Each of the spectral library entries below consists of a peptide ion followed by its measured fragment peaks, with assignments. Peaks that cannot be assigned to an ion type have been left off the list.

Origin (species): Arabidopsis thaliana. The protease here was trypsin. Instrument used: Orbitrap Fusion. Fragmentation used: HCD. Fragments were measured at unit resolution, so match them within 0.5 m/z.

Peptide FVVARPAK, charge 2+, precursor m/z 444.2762
219.12 66 "a2";
247.13 18 "b2";
315.25 6 "y3";
321.40 9 "y6++";
471.29 3 "y4";
525.27 2 "y5-NH3";
542.42 27 "y5";
543.41 7 "y5 isotope";
624.37 7 "y6-NH3";
625.40 3 "y6-NH3 isotope";
641.42 100 "y6";
642.55 39 "y6 isotope";
713.48 3 "a7";
740.51 17 "y7";
741.45 8 "b7"
Confidence: confident, 99%

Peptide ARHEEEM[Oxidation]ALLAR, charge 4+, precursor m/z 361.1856
211.13 11 "b2-NH3";
228.13 11 "b2";
229.10 18 "y2-NH3";
246.16 31 "y2";
247.63 15 "b4++";
312.30 43 "b5++";
342.22 7 "y3-NH3";
365.22 14 "b3";
366.16 4 "b3 isotope";
376.91 100 "b6++";
450.36 41 "b7++";
472.28 10 "y4";
473.42 4 "y4 isotope";
494.34 13 "b4";
623.28 18 "b5";
624.16 7 "b5 isotope";
734.31 4 "b6-H2O";
752.31 27 "b6";
753.28 14 "b6 isotope"
Confidence: confident, 99%

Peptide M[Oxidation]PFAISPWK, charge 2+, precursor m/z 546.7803
216.98 23 "a2";
245.24 43 "b2";
392.01 14 "b3";
424.68 39 "y7++";
430.25 41 "y3";
431.07 16 "y3 isotope";
473.39 39 "y8++";
517.38 41 "y4";
518.26 15 "y4 isotope";
630.28 34 "y5";
701.33 100 "y6";
702.42 32 "y6 isotope";
848.44 67 "y7";
849.63 40 "y7 isotope";
945.56 40 "y8"
Confidence: confident, 99%

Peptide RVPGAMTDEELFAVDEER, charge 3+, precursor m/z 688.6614
228.18 7 "a2";
256.17 20 "b2";
304.11 14 "y2";
357.27 11 "b7++";
415.16 11 "y3-H2O or b8++";
433.23 28 "y3";
434.18 7 "y3 isotope";
479.40 14 "b9++";
481.27 12 "b5";
543.77 29 "b10++";
548.21 39 "y4";
549.18 8 "y4 isotope";
600.52 16 "b11++";
612.28 26 "b6";
647.45 61 "y5";
648.64 29 "y5 isotope";
713.50 14 "b7";
717.96 8 "y12-H2O++";
718.40 94 "y6";
719.27 42 "y6 isotope";
816.87 24 "b15++";
828.39 38 "b8";
829.38 19 "b8 isotope";
865.37 100 "y7";
866.35 62 "y7 isotope";
957.41 23 "b9";
958.48 17 "b9 isotope";
978.52 24 "y8";
979.47 16 "y8 isotope";
1086.44 94 "b10";
1087.51 65 "b10 isotope";
1199.49 23 "b11"
Confidence: confident, 99%

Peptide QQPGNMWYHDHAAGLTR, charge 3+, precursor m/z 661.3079
239.00 30 "b2-H2O";
257.06 22 "b2";
420.82 7 "y8++";
497.25 12 "a5";
517.45 6 "y5";
570.63 31 "y10++";
576.20 52 "y15+++";
588.34 17 "y6";
655.36 40 "prec-H2O+++";
663.82 31 "y11++";
725.46 37 "y7";
726.48 18 "y7 isotope";
729.29 23 "y12++";
840.39 11 "y8";
863.38 100 "y15++";
977.57 38 "y9";
978.53 12 "y9 isotope";
987.35 6 "b8-H2O";
1140.59 10 "y10"
Confidence: confident, 99%

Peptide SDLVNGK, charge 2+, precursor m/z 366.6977
202.99 30 "b2";
204.08 63 "y2";
301.17 52 "y3-NH3";
318.22 100 "y3";
400.12 9 "y4-NH3";
417.23 38 "y4";
530.38 28 "y5";
531.34 10 "y5 isotope";
645.25 4 "y6"
Confidence: fairly confident, 95%